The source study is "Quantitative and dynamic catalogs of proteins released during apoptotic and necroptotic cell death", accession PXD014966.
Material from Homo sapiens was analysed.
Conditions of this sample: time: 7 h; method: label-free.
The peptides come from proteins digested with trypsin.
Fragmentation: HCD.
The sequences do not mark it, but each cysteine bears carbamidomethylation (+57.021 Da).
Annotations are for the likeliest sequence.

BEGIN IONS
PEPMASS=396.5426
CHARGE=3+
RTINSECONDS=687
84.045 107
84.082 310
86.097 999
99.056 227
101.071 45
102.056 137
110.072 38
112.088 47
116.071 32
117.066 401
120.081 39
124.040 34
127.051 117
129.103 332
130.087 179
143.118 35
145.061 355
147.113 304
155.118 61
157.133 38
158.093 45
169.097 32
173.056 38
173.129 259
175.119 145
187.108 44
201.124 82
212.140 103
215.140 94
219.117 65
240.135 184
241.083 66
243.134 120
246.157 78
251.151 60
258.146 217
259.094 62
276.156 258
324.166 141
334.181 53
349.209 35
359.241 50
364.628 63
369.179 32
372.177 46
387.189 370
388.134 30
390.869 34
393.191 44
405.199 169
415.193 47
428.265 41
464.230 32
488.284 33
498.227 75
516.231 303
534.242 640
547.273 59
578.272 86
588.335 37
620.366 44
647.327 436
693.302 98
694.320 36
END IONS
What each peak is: imm. E-H2O = 84.045 | imm. L/I = 86.097 | imm. E = 102.056 | imm. R-NH3 = 112.088 | y(1)-NH3+ = 158.093 | y(1)+ = 175.119 | y(2)+ = 246.157 | y(3)+ = 359.241 | p-NH3+++ = 390.869 | b(6)++ = 415.193 | y(4)+ = 488.284
Best hit: RREEEELAR
Chance of being right: 0.99
Modified residues: none
Theoretical neutral mass: 1186.6054 Da
Error: +0.4 ppm
Share of listed intensity explained: 20%
Cleavages seen: 4 of 8
Protein match: GRB10-interacting GYF protein 2 (GIGYF2, Q6Y7W6)
Protein positions: 779-787
Species: Homo sapiens
Observed mass: 1186.606 Da
Stretches of unproven order: R1-E5
Probable second peptide in the scan: GSLEEEK, 2+, precursor 396.19. Ions: b(2)+ = 145.061 | y(1)+ = 147.113 | b(3)+ = 258.146 | y(2)+ = 276.156 | b(4)+ = 387.189 | y(3)+ = 405.199 | b(5)+ = 516.231 | y(4)+ = 534.242 | y(5)+ = 647.327